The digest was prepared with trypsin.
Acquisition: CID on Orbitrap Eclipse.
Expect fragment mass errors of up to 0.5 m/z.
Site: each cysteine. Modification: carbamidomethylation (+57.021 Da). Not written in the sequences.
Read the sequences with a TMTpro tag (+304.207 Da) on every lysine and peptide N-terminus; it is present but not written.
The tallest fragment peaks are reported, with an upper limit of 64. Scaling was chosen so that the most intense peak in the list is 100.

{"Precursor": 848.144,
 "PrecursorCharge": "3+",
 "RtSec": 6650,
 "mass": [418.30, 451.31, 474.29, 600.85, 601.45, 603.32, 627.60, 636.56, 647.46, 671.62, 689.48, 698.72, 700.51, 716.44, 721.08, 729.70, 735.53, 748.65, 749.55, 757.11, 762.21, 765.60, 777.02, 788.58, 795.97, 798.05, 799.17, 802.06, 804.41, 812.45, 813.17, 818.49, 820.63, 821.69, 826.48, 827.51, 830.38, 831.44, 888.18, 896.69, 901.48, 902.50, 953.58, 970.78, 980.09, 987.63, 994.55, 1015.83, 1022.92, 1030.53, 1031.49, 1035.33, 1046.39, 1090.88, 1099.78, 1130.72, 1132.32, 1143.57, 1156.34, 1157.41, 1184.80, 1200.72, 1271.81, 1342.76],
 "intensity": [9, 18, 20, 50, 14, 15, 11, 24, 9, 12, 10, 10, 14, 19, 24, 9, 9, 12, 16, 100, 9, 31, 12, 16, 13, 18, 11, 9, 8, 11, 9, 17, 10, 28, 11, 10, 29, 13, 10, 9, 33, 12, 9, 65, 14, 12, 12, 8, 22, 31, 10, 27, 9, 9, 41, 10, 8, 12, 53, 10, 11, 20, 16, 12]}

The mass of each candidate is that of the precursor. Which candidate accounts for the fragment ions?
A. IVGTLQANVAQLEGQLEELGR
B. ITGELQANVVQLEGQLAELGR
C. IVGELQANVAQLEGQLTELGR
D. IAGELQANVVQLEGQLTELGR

It is A, IVGTLQANVAQLEGQLEELGR. Matched b and y ions stand at 16 for A, 4 for B, 3 for C and 8 for D.

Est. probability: 99%
Peaks accounted for: b1 418.30, y8²⁺ 451.31, y4 474.29, b9²⁺ 600.85, y5 603.32, b10²⁺ or y11²⁺ 636.56, a4 647.46, b11²⁺ 700.51, y6 716.44, b12²⁺ 757.11, b5 788.58, b13-H2O²⁺ 812.45, b13²⁺ 821.69, y7-H2O 826.48, y8 901.48, y8+i 902.50, b16²⁺ 970.78, b7 987.63, y9 1030.53, y9+i 1031.49, b17²⁺ 1035.33, b18²⁺ 1099.78, y10 1143.57, b19²⁺ 1156.34, b20²⁺ 1184.80, b9 1200.72, b10 1271.81, y12 1342.76